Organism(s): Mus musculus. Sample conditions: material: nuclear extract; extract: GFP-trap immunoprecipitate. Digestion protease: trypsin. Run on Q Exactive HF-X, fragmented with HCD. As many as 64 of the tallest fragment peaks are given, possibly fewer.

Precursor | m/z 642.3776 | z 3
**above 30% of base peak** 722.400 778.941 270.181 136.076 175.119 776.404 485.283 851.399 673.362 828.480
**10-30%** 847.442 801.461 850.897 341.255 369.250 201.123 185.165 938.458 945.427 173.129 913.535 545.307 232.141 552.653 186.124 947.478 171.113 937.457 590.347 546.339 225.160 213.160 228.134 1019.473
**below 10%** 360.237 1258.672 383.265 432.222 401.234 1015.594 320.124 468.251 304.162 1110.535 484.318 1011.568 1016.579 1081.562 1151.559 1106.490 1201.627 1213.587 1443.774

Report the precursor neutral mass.
Taking the proton mass 1.00728 off the m/z and then multiplying by 3 gives 1924.111 Da.

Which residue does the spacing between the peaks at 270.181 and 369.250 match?
With a residue mass of 99.068, valine (V) matches the gap of 99.069.

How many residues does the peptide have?
It contains 18 residues.

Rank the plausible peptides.
#1 VGLVIGKGGETIKQLQER (prob. 99%)

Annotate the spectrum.
171.11 internal-GL, 175.12 y1, 185.17 internal-LV-CO, 186.12 internal-GK, 213.16 internal-LV, 270.18 b3, 304.16 y2, 341.26 a4, 369.25 b4, 383.27 internal-GLVI, 401.23 y6^2, 432.22 y3, 545.31 y4, 552.65 y15^3, 590.35 y16^3, 673.36 y5, 722.40 y13^2, 778.94 y14^2, 801.46 y6, 828.48 y15^2, 913.54 y17^2, 1011.57 b11, 1015.59 y8, 1258.67 y11, 1443.77 y13